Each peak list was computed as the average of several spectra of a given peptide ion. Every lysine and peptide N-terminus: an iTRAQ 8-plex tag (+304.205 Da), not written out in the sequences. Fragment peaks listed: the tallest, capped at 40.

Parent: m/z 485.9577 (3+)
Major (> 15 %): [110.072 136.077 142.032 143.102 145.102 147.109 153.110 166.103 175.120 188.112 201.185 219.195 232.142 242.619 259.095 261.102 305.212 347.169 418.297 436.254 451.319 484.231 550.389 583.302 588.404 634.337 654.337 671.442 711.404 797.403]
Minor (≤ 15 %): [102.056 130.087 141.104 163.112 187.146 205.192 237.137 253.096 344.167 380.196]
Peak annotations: 110.072: immonium H; 232.142: y2; 418.297: b1; 654.337: y6; 305.212: whole tag; 242.619: y4^2; 484.231: y4; 588.404: b3; 583.302: y5; 671.442: b4-H2O; 175.120: y1; 347.169: y3
Peptide matches:
- IGLTIAVHN(deam)GR - 0.99
Chemical formula: C57[13C]7H110N19[15N]O18; Calculated mass: 1454.8512 Da; Matched intensity: 36%; Backbone bonds with an ion: 8 of 10; Source protein: Small ribosomal subunit protein uS19 (rpsS, P0A7U3); Position in protein: 45-55; Order not shown by the fragments: G2-L3, T4-I5

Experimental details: organism=Escherichia coli. Fragment ions were generated by HCD.